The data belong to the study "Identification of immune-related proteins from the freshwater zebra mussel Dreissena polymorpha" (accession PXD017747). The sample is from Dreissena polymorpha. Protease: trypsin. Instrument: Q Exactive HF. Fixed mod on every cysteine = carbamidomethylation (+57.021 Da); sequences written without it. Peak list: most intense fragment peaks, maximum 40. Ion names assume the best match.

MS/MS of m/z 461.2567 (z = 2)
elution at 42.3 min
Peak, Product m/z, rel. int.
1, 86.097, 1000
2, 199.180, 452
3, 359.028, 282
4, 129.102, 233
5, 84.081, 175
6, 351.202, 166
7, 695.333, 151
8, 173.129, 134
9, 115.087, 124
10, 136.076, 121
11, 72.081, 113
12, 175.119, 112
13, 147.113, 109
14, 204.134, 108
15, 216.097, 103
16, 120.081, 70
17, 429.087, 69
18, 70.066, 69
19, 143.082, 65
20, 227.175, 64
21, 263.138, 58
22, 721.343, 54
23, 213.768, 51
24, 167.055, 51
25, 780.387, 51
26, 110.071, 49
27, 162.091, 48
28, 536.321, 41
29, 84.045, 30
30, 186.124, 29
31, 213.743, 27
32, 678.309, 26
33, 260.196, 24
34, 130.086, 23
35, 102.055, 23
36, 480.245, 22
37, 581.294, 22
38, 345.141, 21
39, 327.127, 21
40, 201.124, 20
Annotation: 147.113: y1, 204.134: y2, 351.202: y3, 480.245: y4, 581.294: y5, 695.333: y6, 227.175: b2, 129.102: y1-H2O, 130.086: y1-NH3, 186.124: y2-H2O, 678.309: y6-NH3, 199.180: a2, 216.097: NT internal, 327.127: NTE-H2O internal, 345.141: NTE internal, 84.045: imm. E-H2O, 84.081: imm. K-NH3, 86.097: imm. L/I, 102.055: imm. E, 120.081: imm. F
Candidate: LINTEFGK (0.99)
Modifications: none; Calculated monoisotopic mass: 920.4967 Da; Mass error: +2.3 ppm; Backbone bonds with an ion: 6 of 7; Measured neutral mass: 920.499 Da